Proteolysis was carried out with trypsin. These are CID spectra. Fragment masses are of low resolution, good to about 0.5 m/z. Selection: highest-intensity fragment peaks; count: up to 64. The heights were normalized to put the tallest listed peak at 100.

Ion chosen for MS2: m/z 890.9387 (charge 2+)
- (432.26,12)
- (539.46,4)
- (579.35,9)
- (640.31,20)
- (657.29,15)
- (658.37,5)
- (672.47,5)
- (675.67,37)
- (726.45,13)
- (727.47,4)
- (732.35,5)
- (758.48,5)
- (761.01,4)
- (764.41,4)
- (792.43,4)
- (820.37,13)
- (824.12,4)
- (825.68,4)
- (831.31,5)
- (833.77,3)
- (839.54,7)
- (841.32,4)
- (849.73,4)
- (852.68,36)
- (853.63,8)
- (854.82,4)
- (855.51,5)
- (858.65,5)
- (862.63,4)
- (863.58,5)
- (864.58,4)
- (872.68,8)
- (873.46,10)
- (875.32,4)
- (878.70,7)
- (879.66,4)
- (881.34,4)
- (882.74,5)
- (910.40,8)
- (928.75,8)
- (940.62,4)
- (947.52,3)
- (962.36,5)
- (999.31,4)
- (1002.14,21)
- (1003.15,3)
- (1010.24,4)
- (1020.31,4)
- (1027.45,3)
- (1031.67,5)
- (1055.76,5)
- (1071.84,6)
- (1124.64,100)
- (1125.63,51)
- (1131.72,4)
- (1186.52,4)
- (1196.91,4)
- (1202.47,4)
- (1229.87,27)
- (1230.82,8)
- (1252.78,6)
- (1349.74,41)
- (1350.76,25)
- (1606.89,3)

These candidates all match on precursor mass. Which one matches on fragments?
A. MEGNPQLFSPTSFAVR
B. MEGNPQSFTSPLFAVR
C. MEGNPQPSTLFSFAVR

Best fit: C
Matches among the b and y ions: 13 for A, 10 for B and 18 for C.

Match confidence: 99%
Assigned peaks:
579.35,y5
726.45,y6
839.54,y7
940.62,y8
1124.64,y10
1252.78,y11
1349.74,y12
675.67,y12++
761.01,y14++
432.26,b4
657.29,b6
841.32,b8
1202.47,b11
1606.89,b15
640.31,b6-NH3
658.37,b6 13C
727.47,y6 13C
1125.63,y10 13C
1350.76,y12 13C